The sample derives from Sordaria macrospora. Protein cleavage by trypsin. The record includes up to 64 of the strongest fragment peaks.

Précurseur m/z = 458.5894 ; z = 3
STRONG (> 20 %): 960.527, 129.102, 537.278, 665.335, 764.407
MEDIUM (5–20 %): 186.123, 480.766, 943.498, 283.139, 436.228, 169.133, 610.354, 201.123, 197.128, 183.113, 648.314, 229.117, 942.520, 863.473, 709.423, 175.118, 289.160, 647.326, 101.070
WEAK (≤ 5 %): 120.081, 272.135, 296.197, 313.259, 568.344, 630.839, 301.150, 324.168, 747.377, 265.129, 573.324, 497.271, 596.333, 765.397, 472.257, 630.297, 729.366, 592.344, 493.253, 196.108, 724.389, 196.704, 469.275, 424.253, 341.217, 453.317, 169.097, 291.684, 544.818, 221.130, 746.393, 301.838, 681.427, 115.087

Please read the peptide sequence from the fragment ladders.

In neutral form, the 3+ precursor at m/z 458.5894 has a mass of 1372.746 Da.

y ladder as read from the C-terminus, with water plus a proton (19.018) as the base:
y1 175.118: +156.100 = R
y2 289.160: +114.042 = N
y3 436.228: +147.068 = F
y4 537.278: +101.050 = T
y5 665.335: +128.057 = Q
y6 764.407: +99.072 = V
y7 863.473: +99.066 = V
y8 960.527: +97.054 = P
Gap between the last y ion and the whole peptide (MH+): 413.23 = a gap, left open

b ions in order from the N-terminus, measured from a proton (1.007):
b2 229.117: +228.110 = a gap that could be D + L/I, or E + V, or M + P
b? 610.354: +381.237 = a gap, left open
b? 709.423: +99.069 = V

Between the cleavages of b 229.117 and y 960.527, by the precursor mass: 185.12 = a gap that could be G + K

What the steps support is <gap 228.110><gap 185.12>PVVQTFNR; they leave the rest open.

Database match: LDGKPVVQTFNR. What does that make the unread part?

228.110: LD, 228.111 by calculation
185.12: GK, 185.116 by calculation
Peptide mass: 1372.746 Da (calculated).

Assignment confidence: 99%
Fragment annotation: 101.070 (imm(Q)) | 120.081 (imm(F)) | 169.133 (int. PV-CO) | 175.118 (y1) | 186.123 (int. GK) | 197.128 (int. PV) | 201.123 (a2) | 229.117 (b2) | 272.135 (y2-NH3) | 289.160 (y2) | 296.197 (int. PVV) | 301.150 (int. DGK) | 324.168 (y5-H2O(2+)) | 424.253 (int. PVVQ) | 436.228 (y3) | 472.257 (y8-NH3(2+)) | 480.766 (y8(2+)) | 537.278 (y4) | 544.818 (y9(2+)) | 573.324 (y10(2+)) | 592.344 (b6-H2O) | 610.354 (b6) | 630.839 (y11(2+)) | 647.326 (y5-H2O) | 648.314 (y5-NH3) | 665.335 (y5) | 681.427 (a7) | 709.423 (b7) | 746.393 (y6-H2O) | 747.377 (y6-NH3) | 764.407 (y6) | 863.473 (y7) | 942.520 (y8-H2O) | 943.498 (y8-NH3) | 960.527 (y8)